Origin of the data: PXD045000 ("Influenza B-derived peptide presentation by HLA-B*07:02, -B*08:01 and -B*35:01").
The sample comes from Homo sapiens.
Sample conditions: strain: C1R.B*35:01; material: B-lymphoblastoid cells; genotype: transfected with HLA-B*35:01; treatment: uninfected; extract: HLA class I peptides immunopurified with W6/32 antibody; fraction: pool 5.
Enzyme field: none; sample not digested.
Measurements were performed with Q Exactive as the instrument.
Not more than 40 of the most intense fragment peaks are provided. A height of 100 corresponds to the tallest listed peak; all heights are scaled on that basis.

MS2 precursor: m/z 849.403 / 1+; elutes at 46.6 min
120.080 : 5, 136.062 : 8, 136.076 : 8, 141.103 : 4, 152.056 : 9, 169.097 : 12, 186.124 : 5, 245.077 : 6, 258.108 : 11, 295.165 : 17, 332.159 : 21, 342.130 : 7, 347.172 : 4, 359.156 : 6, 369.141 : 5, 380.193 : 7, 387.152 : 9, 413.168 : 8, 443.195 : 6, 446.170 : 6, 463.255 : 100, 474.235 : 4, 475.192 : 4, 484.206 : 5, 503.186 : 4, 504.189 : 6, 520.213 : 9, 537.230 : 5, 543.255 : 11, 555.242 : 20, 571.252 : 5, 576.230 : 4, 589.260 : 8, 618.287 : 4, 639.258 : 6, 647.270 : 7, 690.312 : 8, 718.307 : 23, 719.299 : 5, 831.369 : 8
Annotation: y4+ = 463.255; b7+ = 718.307; int. PAY = 332.159; b6+ = 555.242; y2+ = 295.165; int. PA = 169.097; b3+ = 258.108; b4+ = 387.152; a7+ = 690.312; Y immonium = 136.076; int. ADEP = 413.168; int. DEP = 342.130; int. DE = 245.077; a4+ = 359.156; b6-H2O+ = 537.230; b5+ = 484.206; b4-H2O+ = 369.141; int. PA-CO = 141.103
Assignment: AADEPAYL
Estimated probability: 99%
Modified residues: none
Molecular formula: C38H56N8O14
Calculated mass: 848.3916 Da
Matched intensity: 67%
Bonds covered: 5 of 7
From protein: AT-rich interactive domain-containing protein 4A (ARID4A, P29374)
Protein positions: 3-10
Protein's organism: Homo sapiens
Order not fixed by the main ion series: A1-D3